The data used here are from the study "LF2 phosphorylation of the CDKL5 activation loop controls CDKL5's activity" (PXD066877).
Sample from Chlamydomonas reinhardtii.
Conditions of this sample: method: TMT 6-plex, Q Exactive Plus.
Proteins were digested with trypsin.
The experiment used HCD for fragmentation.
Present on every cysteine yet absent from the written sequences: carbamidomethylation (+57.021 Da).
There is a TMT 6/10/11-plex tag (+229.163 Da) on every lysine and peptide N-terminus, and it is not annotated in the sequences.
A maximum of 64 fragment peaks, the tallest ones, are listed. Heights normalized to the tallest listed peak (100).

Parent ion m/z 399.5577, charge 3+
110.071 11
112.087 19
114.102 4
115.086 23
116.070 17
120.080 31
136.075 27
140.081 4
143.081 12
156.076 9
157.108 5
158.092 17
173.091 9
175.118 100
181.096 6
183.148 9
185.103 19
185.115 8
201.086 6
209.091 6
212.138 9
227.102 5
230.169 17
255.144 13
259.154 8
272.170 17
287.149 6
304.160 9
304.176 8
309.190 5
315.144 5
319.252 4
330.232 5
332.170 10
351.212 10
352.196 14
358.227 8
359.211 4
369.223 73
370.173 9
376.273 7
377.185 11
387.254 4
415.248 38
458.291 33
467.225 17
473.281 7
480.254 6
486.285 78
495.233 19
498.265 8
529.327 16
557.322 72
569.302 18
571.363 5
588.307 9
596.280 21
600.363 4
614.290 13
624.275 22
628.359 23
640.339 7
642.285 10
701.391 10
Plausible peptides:
- GAGAAAAEPPR, probability 99%
Theoretical neutral mass: 1195.6512 Da; Precursor mass error: +0.0 ppm; Intensity explained: 66%; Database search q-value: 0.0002; From protein: AAA+ ATPase domain-containing protein (CHLRE_14g627576v5, A0A2K3CYE9); Precursor neutral mass: 1195.651 Da
Fragment matches:
175.12: y1
272.17: y2
369.22: y3
185.12: y3 2+
498.27: y4
569.30: y5
640.34: y6
304.16: y10 3+
358.23: b2
415.25: b3
486.29: b4
557.32: b5
628.36: b6
157.11: y1-H2O
158.09: y1-NH3
255.14: y2-NH3
351.21: y3-H2O
352.20: y3-NH3
480.25: y4-H2O
330.23: a2
387.25: a3
458.29: a4
529.33: a5
600.36: a6
115.09: int. AA-CO
143.08: int. AA
173.09: int. AE-CO
201.09: int. AE
209.09: int. EP-H2O
227.10: int. EP
112.09: R-NH3 immonium
230.17: cleaved tag